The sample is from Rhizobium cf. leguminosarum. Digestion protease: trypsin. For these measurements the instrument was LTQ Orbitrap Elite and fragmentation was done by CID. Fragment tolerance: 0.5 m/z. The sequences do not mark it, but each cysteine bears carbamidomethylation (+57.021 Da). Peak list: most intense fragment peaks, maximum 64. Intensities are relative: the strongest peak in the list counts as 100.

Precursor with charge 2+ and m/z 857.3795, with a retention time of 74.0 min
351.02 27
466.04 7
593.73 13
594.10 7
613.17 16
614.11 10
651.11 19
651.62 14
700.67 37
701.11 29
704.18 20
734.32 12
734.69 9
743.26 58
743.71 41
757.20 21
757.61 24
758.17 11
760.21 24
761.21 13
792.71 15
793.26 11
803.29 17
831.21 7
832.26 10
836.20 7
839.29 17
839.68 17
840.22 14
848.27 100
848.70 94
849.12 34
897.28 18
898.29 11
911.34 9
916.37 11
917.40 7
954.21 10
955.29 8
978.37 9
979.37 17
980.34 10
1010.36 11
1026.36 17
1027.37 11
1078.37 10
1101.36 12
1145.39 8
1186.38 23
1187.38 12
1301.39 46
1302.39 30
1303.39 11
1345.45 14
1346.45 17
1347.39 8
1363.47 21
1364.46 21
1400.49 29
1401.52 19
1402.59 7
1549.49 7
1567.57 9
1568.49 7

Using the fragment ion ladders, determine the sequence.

Precursor m/z 857.3795, charge 2+, neutral mass 1712.744 Da.

Stepping through the y ions from the C-terminus, beginning from water plus a proton (19.018):
y 351.02: +332.00 = unidentified residues
y 466.04: +115.02 = D
y 613.17: +147.13 = F
y 760.21: +147.04 = F
y 897.28: +137.07 = H
y 1026.36: +129.08 = E
y 1186.38: +160.02 = C(+57.02)
y 1301.39: +115.01 = D
y 1400.49: +99.10 = V
Last y -> MH+ (whole peptide): 313.26 = unidentified residues

b ladder as read from the N-terminus, with a proton (1.007) as the base:
b 954.21: +953.20 = unidentified residues
b 1101.36: +147.15 = F
b 1363.47: +262.11 = tentatively D + F, or D + M(+15.99), or M + M, or V + Y, order unknown
b 1567.57: +204.10 = tentatively F + G, or G + M(+15.99), order unknown
The whole peptide (MH+ - H2O) lies 128.17 above the last b ion, matching K/Q

What the steps support is [313.26 Da]VDCEHFFD[204.10 Da](K/Q); they leave the rest open.

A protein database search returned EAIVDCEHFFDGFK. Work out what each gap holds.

313.26: EAI, 313.164 by calculation
204.10: GF, 204.090 by calculation
Calculated mass 1712.750 Da; observed 1712.744 Da.

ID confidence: secure
Assigned peaks: 848.27 -> prec-H2O(2+) | 743.26 -> y6-NH3 | 1301.39 -> y10 | 700.67 -> y11(2+) | 1302.39 -> y10 13C | 1400.49 -> y11 | 351.02 -> y3 | 760.21 -> y6 | 1186.38 -> y9 | 757.20 -> y12(2+) | 1363.47 -> b11 | 1364.46 -> b11 13C | 1401.52 -> y11 13C | 651.11 -> y10(2+) | 897.28 -> y7 | 1026.36 -> y8 | 613.17 -> y5 | 792.71 -> y13(2+) | 1345.45 -> b11-H2O | 593.73 -> y9(2+) | 761.21 -> y6 13C | 1101.36 -> b9 | 1187.38 -> y9 13C | 1027.37 -> y8 13C | 898.29 -> y7 13C | 954.21 -> b8 | 1567.57 -> b13 | 955.29 -> b8 13C | 466.04 -> y4 | 1568.49 -> b13 13C | 1549.49 -> b13-H2O